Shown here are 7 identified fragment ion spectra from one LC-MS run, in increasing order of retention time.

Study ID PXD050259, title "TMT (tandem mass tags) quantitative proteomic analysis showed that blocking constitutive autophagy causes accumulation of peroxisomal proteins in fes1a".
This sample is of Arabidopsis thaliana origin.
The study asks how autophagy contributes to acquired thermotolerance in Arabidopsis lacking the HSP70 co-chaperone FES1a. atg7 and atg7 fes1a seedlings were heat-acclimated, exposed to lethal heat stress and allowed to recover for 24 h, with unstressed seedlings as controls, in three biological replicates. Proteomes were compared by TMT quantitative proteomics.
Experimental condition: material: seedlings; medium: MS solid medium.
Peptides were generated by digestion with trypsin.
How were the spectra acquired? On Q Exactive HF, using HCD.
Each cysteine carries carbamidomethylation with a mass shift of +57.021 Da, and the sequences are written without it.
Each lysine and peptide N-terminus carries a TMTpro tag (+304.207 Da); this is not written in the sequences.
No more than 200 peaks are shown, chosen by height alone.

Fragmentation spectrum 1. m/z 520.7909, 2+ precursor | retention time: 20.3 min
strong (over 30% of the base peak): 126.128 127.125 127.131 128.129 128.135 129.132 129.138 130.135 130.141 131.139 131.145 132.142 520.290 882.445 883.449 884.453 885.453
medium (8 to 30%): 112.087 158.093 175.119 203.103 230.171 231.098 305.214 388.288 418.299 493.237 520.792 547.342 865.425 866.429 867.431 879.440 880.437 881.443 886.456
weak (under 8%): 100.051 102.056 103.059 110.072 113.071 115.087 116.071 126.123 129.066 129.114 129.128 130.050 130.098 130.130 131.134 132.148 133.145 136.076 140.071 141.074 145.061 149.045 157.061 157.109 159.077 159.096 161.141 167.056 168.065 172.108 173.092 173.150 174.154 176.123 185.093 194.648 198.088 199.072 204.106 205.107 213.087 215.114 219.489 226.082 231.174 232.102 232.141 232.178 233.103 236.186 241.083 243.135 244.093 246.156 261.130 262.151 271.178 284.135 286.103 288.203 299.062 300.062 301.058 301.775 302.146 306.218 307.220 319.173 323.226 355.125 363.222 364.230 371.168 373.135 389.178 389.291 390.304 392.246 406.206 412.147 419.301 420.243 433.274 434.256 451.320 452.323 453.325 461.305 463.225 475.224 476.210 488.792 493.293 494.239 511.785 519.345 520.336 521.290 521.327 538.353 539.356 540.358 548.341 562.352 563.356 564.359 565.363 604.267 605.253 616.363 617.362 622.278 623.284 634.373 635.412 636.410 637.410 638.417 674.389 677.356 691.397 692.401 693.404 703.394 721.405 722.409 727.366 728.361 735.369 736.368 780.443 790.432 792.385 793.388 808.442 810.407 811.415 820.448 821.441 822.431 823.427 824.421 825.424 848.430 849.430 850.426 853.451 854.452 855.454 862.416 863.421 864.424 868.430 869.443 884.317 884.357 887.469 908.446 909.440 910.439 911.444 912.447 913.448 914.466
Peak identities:
175.12  y1 +R
232.14  y2 +G
319.17  y3 +S
406.21  y4 +S
493.24  y5 +S
622.28  y6 +E
418.30  b1 +L
547.34  b2 +E
634.37  b3 +S
721.41  b4 +S
808.44  b5 +S
157.11  y1-H2O
158.09  y1-NH3
215.11  y2-NH3
302.15  y3-NH3
389.18  y4-NH3
475.22  y5-H2O
476.21  y5-NH3
604.27  y6-H2O
605.25  y6-NH3
616.36  b3-H2O
703.39  b4-H2O
790.43  b5-H2O
390.30  a1
780.44  a5
520.29  p^2
102.06  imm. E
112.09  imm. R-NH3
129.11  imm. R
305.21  cleaved tag
126.12  reporter ion
126.13  reporter ion
127.13  reporter ion
127.13  reporter ion
128.13  reporter ion
128.14  reporter ion
129.13  reporter ion
129.13  reporter ion
129.14  reporter ion
130.13  reporter ion
130.14  reporter ion
130.14  reporter ion
131.13  reporter ion
131.14  reporter ion
131.15  reporter ion
132.14  reporter ion
132.15  reporter ion
133.15  reporter ion
103.06  imm. E M+1
159.10  y1-NH3 M+1
176.12  y1 M+1
306.22  cleaved tag M+1
307.22  cleaved tag M+2
419.30  b1 M+1
494.24  y5 M+1
520.79  p^2 M+1
521.29  p^2 M+2
548.34  b2 M+1
617.36  b3-H2O M+1
623.28  y6 M+1
722.41  b4 M+1
Peptide: LESSSGR at M+1 (0.99)

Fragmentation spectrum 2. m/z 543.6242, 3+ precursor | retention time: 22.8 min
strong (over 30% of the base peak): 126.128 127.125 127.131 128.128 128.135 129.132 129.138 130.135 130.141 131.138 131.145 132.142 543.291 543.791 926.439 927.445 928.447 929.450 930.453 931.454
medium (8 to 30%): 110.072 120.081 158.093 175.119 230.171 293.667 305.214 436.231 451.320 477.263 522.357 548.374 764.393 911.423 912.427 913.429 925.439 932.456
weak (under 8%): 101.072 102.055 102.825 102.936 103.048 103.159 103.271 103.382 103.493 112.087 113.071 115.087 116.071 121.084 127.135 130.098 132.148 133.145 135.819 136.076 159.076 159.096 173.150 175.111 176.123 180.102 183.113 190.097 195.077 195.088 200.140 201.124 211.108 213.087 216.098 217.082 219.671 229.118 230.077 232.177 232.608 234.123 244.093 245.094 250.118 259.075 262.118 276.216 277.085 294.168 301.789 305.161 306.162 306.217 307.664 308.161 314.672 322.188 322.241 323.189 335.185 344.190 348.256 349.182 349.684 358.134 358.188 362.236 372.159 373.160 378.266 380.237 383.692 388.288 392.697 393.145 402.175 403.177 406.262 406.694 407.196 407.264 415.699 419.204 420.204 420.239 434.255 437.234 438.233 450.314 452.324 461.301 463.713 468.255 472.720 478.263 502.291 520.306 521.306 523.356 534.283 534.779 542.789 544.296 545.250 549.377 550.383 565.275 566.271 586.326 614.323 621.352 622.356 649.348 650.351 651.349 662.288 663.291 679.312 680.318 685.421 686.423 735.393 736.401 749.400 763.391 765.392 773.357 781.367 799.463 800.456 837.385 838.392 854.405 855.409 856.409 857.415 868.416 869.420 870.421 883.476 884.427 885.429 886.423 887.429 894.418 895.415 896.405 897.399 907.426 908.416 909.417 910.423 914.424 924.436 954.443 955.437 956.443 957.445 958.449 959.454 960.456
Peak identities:
451.32  y1 +K
522.36  y2 +A
685.42  y3 +Y
799.46  y4 +N
420.24  b1 +D
477.26  b2 +G
614.32  b3 +H
307.66  b3^2
358.19  b4^2 +T
415.70  b5^2 +N(deam)
472.72  b6^2 +N
349.18  b4-H2O^2
406.69  b5-H2O^2
463.71  b6-H2O^2
545.25  b7-H2O^2
586.33  a3
110.07  imm. H
136.08  imm. Y
305.21  cleaved tag
126.13  reporter ion
127.13  reporter ion
127.13  reporter ion
127.14  reporter ion
128.13  reporter ion
128.14  reporter ion
129.13  reporter ion
129.14  reporter ion
130.14  reporter ion
130.14  reporter ion
131.14  reporter ion
131.15  reporter ion
132.14  reporter ion
132.15  reporter ion
133.15  reporter ion
306.22  cleaved tag M+1
349.68  b4-H2O^2 M+1
407.20  b5-H2O^2 M+1
452.32  y1 M+1
478.26  b2 M+1
523.36  y2 M+1
686.42  y3 M+1
Peptide: DGHTN(deam)NYAK (0.85); else another sequence or form (0.15)

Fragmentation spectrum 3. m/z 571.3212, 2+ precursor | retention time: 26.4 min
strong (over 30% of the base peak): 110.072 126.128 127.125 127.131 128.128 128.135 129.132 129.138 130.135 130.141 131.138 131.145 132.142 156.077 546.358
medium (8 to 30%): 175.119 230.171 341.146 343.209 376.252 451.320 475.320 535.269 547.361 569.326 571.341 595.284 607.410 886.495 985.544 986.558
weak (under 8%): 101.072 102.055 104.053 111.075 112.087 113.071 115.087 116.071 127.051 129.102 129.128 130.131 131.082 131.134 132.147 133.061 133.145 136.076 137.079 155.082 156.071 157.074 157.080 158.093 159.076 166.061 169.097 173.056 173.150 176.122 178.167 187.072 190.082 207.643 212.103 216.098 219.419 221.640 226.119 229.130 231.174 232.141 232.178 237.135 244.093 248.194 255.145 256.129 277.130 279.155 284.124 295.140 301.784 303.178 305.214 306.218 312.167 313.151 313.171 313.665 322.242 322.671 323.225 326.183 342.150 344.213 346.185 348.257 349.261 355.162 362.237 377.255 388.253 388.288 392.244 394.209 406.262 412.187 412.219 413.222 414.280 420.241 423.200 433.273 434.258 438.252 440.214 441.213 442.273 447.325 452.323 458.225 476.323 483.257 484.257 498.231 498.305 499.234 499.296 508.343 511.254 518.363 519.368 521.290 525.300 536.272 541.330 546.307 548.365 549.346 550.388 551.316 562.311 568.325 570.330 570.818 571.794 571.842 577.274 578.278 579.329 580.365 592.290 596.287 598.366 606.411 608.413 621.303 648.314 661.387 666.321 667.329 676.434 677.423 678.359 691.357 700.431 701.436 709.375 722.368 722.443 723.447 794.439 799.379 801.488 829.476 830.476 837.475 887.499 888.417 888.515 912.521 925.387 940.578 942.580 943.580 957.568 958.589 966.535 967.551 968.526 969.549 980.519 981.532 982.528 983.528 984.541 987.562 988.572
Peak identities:
156.08  y1 +H
255.15  y2 +V
312.17  y3 +G
498.23  y5 +GE
595.28  y6 +P
666.32  y7 +A
376.25  b1 +A
475.32  b2 +V
546.36  b3 +A
700.43  b5 +PG
829.48  b6 +E
886.50  b7 +G
237.14  y2-H2O
423.20  y4-H2O
212.10  y4-H2O^2
577.27  y6-H2O
648.31  y7-H2O
967.55  b8-H2O
348.26  a1
447.33  a2
518.36  a3
562.31  p-NH3^2
570.82  p^2
155.08  internal-PG
159.08  internal-GE-CO
169.10  internal-AP
187.07  internal-GE
226.12  internal-APG
244.09  internal-GEG
284.12  internal-PGE
341.15  internal-PGEG
355.16  internal-APGE
440.21  internal-PGEGV
102.06  imm. E
110.07  imm. H
305.21  cleaved tag
126.13  reporter ion
127.13  reporter ion
127.13  reporter ion
128.13  reporter ion
128.14  reporter ion
129.13  reporter ion
129.13  reporter ion
129.14  reporter ion
130.13  reporter ion
130.14  reporter ion
130.14  reporter ion
131.13  reporter ion
131.14  reporter ion
131.15  reporter ion
132.14  reporter ion
132.15  reporter ion
133.15  reporter ion
111.08  imm. H M+1
157.08  y1 M+1
306.22  cleaved tag M+1
313.17  y3 M+1
342.15  internal-PGEG M+1
349.26  a1 M+1
377.26  b1 M+1
441.21  internal-PGEGV M+1
476.32  b2 M+1
499.23  y5 M+1
519.37  a3 M+1
547.36  b3 M+1
548.37  b3 M+2
578.28  y6-H2O M+1
596.29  y6 M+1
667.33  y7 M+1
701.44  b5 M+1
830.48  b6 M+1
887.50  b7 M+1
Peptide: AVAPGEGVH at M+1 (0.99)

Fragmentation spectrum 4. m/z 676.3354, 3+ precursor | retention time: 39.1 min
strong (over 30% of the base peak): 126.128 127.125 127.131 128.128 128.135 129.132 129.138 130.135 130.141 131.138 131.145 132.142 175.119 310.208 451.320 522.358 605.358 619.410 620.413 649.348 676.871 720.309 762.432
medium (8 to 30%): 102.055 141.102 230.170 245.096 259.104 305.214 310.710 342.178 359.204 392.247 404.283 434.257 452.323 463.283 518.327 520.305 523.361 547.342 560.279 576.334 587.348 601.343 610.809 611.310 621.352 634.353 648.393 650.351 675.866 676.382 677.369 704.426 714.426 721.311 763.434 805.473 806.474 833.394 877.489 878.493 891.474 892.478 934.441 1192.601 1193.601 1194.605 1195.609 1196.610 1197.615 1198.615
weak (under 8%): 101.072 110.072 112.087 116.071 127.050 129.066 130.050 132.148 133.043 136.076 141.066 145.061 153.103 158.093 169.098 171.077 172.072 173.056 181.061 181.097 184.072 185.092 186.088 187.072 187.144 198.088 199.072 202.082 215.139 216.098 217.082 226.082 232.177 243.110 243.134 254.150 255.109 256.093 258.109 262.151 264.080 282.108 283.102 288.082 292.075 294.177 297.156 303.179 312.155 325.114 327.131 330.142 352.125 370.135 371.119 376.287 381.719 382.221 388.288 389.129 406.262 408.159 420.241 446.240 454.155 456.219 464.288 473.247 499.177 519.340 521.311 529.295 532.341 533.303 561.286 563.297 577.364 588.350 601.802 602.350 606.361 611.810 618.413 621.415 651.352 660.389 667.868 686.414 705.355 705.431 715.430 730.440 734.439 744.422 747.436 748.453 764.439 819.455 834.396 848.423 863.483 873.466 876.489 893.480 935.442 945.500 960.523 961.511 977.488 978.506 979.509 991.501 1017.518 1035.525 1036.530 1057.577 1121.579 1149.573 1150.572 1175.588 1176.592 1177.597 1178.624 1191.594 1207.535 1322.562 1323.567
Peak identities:
175.12  y1 +R
262.15  y2 +S
359.20  y3 +P
473.25  y4 +N
560.28  y5 +S
720.31  y6 +C
833.39  y7 +L
934.44  y8 +T
1207.54  y11 +GDT
1322.56  y12 +N(deam)
404.28  b1 +V
518.33  b2 +N
605.36  b3 +S
704.43  b4 +V
819.46  b5 +N(deam)
991.50  b7 +GD
1193.60  b9 +TT
158.09  y1-NH3
342.18  y3-NH3
456.22  y4-NH3
587.35  b3-H2O
686.41  b4-H2O
1175.59  b9-H2O
376.29  a1
577.36  a3
288.08  internal-N(deam)GD
389.13  internal-N(deam)GDT
112.09  imm. R-NH3
133.04  imm. C(cam)
305.21  cleaved tag
126.13  reporter ion
127.13  reporter ion
127.13  reporter ion
128.13  reporter ion
128.14  reporter ion
129.13  reporter ion
129.14  reporter ion
130.14  reporter ion
130.14  reporter ion
131.14  reporter ion
131.15  reporter ion
132.14  reporter ion
132.15  reporter ion
561.29  y5 M+1
588.35  b3-H2O M+1
606.36  b3 M+1
705.43  b4 M+1
721.31  y6 M+1
834.40  y7 M+1
935.44  y8 M+1
1176.59  b9-H2O M+1
1177.60  b9-H2O M+2
1194.61  b9 M+1
1323.57  y12 M+1
Peptide: VNSVN(deam)GDTTLCSNPSR at M+1 (0.90)

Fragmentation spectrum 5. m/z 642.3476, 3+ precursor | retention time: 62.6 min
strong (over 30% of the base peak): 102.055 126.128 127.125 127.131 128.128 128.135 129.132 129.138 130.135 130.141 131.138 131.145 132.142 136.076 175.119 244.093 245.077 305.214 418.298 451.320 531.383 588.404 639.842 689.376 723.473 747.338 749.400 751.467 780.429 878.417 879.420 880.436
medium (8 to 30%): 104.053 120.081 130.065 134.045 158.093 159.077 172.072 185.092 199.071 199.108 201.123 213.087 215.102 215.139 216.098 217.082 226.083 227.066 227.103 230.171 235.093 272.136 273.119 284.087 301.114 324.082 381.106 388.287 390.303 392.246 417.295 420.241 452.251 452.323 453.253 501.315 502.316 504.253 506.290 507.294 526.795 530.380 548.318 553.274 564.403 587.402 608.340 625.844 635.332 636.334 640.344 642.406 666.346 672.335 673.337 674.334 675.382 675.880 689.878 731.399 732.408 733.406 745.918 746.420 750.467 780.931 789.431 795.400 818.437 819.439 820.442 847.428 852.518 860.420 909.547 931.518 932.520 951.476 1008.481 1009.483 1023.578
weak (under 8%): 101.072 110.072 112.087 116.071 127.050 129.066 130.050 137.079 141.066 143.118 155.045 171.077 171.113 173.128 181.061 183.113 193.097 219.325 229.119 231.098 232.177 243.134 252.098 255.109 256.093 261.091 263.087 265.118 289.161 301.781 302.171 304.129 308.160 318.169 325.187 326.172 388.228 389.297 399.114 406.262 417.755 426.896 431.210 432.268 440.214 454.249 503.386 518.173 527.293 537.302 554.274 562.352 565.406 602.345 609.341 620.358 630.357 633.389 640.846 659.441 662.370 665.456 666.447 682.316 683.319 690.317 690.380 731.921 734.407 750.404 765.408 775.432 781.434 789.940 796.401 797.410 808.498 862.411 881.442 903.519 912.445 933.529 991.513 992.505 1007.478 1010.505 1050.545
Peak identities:
175.12  y1 +R
289.16  y2 +N
388.23  y3 +V
501.32  y4 +I
630.36  y5 +E
731.40  y6 +T
818.44  y7 +S
931.52  y8 +L
392.25  b1 +S
506.29  b2 +N
635.33  b3 +E
878.42  b5 +QD
158.09  y1-NH3
272.14  y2-NH3
101.07  imm. Q
102.06  imm. E
112.09  imm. R-NH3
305.21  cleaved tag
126.13  reporter ion
127.13  reporter ion
127.13  reporter ion
128.13  reporter ion
128.14  reporter ion
129.13  reporter ion
129.14  reporter ion
130.14  reporter ion
130.14  reporter ion
131.14  reporter ion
131.15  reporter ion
132.14  reporter ion
502.32  y4 M+1
507.29  b2 M+1
636.33  b3 M+1
732.41  y6 M+1
733.41  y6 M+2
734.41  y6 M+3
819.44  y7 M+1
820.44  y7 M+2
879.42  b5 M+1
932.52  y8 M+1
933.53  y8 M+2
Peptide: SNEQDLLSTEIVNR at M+3 (0.90)

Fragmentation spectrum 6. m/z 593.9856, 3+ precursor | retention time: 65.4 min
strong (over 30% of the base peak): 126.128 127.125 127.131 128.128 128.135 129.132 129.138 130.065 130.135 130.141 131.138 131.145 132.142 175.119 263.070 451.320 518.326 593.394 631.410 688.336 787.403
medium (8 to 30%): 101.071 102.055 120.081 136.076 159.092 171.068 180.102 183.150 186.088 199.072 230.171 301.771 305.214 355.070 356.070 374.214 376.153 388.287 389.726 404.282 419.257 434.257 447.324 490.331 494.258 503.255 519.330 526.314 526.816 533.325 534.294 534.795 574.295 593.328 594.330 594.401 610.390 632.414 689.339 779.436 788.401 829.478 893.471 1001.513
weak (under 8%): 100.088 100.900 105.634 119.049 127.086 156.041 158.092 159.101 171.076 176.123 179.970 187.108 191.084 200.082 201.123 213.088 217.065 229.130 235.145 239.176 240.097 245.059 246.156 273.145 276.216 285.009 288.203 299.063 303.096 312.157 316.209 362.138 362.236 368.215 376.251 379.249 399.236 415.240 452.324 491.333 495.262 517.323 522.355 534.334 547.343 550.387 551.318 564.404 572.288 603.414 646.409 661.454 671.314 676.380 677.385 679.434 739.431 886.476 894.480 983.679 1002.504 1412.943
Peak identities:
175.12  y1 +R
246.16  y2 +A
374.21  y3 +Q
503.26  y4 +E
574.30  y5 +A
688.34  y6 +N
787.40  y7 +V
886.48  y8 +V
362.24  b1 +G
419.26  b2 +G
518.33  b3 +V
631.41  b4 +I
893.47  b6 +M(ox)D
158.09  y1-NH3
229.13  y2-NH3
671.31  y6-NH3
829.48  b6-CH4SO
490.33  a3
603.41  a4
362.14  internal-M(ox)DV
376.15  internal-IM(ox)D
101.07  imm. Q
102.06  imm. E
305.21  cleaved tag
126.13  reporter ion
127.13  reporter ion
127.13  reporter ion
128.13  reporter ion
128.14  reporter ion
129.13  reporter ion
129.14  reporter ion
130.14  reporter ion
130.14  reporter ion
131.14  reporter ion
131.15  reporter ion
132.14  reporter ion
176.12  y1 M+1
491.33  a3 M+1
519.33  b3 M+1
632.41  b4 M+1
689.34  y6 M+1
788.40  y7 M+1
894.48  b6 M+1
Peptide: GGVIM(ox)DVVNAEQAR at M+1 (0.99)

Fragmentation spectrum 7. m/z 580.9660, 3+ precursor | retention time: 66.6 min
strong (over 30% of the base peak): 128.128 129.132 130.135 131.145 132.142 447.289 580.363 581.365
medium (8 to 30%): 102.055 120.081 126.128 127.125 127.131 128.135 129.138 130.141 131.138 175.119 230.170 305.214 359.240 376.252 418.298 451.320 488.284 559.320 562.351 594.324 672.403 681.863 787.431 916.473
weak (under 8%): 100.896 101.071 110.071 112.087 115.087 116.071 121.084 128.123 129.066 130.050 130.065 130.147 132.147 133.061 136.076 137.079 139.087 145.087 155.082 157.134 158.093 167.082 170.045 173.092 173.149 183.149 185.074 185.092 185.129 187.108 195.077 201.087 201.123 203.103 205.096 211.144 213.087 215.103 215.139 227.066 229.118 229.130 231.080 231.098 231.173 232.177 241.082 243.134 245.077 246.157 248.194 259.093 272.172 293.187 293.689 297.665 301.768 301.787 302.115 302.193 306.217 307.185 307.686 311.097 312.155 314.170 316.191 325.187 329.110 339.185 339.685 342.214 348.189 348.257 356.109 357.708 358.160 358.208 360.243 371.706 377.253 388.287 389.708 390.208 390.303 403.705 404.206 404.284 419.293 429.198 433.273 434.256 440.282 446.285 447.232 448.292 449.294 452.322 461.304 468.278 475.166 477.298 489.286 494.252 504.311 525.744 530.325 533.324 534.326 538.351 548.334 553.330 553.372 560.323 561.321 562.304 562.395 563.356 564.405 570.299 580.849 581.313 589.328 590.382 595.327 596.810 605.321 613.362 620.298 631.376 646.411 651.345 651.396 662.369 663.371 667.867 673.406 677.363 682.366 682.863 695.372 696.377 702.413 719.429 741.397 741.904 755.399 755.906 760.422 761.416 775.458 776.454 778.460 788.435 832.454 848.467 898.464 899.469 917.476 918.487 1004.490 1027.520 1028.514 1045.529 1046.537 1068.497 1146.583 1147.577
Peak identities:
175.12  y1 +R
246.16  y2 +A
359.24  y3 +L
488.28  y4 +E
559.32  y5 +A
672.40  y6 +L
787.43  y7 +D
916.47  y8 +E
376.25  b1 +A
447.29  b2 +A
594.32  b3 +M(ox)
695.37  b4 +T
158.09  y1-NH3
229.13  y2-NH3
342.21  y3-NH3
898.46  y8-H2O
530.33  b3-CH4SO
631.38  b4-CH4SO
677.36  b4-H2O
760.42  b5-CH4SO
1004.49  b7-CH4SO
348.26  a1
419.29  a2
157.13  internal-LA-CO
173.09  internal-AE-CO
185.13  internal-LA
201.09  internal-AE
201.12  internal-DL-CO
203.10  internal-TE-CO
213.09  internal-TE-H2O
215.14  internal-EL-CO
227.07  internal-ED-H2O
229.12  internal-DL
231.10  internal-TE
241.08  internal-EE-H2O
243.13  internal-EL
245.08  internal-ED
259.09  internal-EE
314.17  internal-LAE
358.16  internal-EDL
429.20  internal-EDLA
475.17  internal-TEED
102.06  imm. E
112.09  imm. R-NH3
305.21  cleaved tag
126.13  reporter ion
127.13  reporter ion
127.13  reporter ion
128.12  reporter ion
128.13  reporter ion
128.14  reporter ion
129.13  reporter ion
129.14  reporter ion
130.14  reporter ion
130.14  reporter ion
130.15  reporter ion
131.14  reporter ion
131.15  reporter ion
132.14  reporter ion
132.15  reporter ion
306.22  cleaved tag M+1
360.24  y3 M+1
377.25  b1 M+1
448.29  b2 M+1
449.29  b2 M+2
489.29  y4 M+1
560.32  y5 M+1
561.32  y5 M+2
595.33  b3 M+1
673.41  y6 M+1
696.38  b4 M+1
788.44  y7 M+1
899.47  y8-H2O M+1
917.48  y8 M+1
918.49  y8 M+2
Peptide: AAM(ox)TEEDLAELAR at M+1 (0.99)